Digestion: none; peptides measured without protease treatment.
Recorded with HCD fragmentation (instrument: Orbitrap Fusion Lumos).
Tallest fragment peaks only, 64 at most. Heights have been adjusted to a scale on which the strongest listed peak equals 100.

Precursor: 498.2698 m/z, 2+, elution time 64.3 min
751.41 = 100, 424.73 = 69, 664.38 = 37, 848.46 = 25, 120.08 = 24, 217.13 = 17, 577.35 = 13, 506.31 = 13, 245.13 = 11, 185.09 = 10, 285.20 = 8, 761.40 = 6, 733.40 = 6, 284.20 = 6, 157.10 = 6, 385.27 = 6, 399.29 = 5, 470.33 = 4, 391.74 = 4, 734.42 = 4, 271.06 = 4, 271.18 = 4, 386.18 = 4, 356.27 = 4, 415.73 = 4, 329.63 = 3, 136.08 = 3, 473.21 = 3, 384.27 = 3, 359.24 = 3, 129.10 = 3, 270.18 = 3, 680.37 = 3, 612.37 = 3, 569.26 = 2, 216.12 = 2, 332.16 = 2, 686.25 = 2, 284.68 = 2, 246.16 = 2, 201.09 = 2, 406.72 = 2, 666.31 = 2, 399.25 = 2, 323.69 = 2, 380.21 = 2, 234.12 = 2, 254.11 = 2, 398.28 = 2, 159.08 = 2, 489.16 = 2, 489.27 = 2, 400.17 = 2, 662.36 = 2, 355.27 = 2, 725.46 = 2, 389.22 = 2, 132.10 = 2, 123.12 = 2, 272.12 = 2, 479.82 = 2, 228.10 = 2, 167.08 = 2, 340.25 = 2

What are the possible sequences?
FPSSAFLRA - 0.99

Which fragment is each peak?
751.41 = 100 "y7", 424.73 = 69 "y8++", 664.38 = 37 "y6", 848.46 = 25 "y8", 120.08 = 24 "immonium F", 217.13 = 17 "a2", 577.35 = 13 "y5", 506.31 = 13 "y4", 245.13 = 11 "b2", 185.09 = 10 "internal PS", 285.20 = 8 "n/a", 761.40 = 6 "n/a", 733.40 = 6 "y7-H2O", 284.20 = 6 "n/a", 157.10 = 6 "internal PS-CO", 385.27 = 6 "n/a", 399.29 = 5 "n/a", 470.33 = 4 "n/a", 391.74 = 4 "n/a", 734.42 = 4 "n/a", 271.06 = 4 "n/a", 271.18 = 4 "n/a", 386.18 = 4 "n/a", 356.27 = 4 "n/a", 415.73 = 4 "y8-H2O++", 329.63 = 3 "n/a", 136.08 = 3 "n/a", 473.21 = 3 "n/a", 384.27 = 3 "n/a", 359.24 = 3 "y3", 129.10 = 3 "n/a", 270.18 = 3 "n/a", 680.37 = 3 "n/a", 612.37 = 3 "n/a", 569.26 = 2 "n/a", 216.12 = 2 "n/a", 332.16 = 2 "b3", 686.25 = 2 "n/a", 284.68 = 2 "n/a", 246.16 = 2 "y2", 201.09 = 2 "n/a", 406.72 = 2 "n/a", 666.31 = 2 "n/a", 399.25 = 2 "n/a", 323.69 = 2 "y6-H2O++", 380.21 = 2 "n/a", 234.12 = 2 "n/a", 254.11 = 2 "internal PSS-H2O", 398.28 = 2 "n/a", 159.08 = 2 "internal SA", 489.16 = 2 "n/a", 489.27 = 2 "precursor-H2O++", 400.17 = 2 "n/a", 662.36 = 2 "n/a", 355.27 = 2 "n/a", 725.46 = 2 "n/a", 389.22 = 2 "n/a", 132.10 = 2 "n/a", 123.12 = 2 "n/a", 272.12 = 2 "internal PSS", 479.82 = 2 "n/a", 228.10 = 2 "n/a", 167.08 = 2 "internal PS-H2O", 340.25 = 2 "n/a"

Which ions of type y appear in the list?
y2, y3, y4, y5, y6, y7 and y8.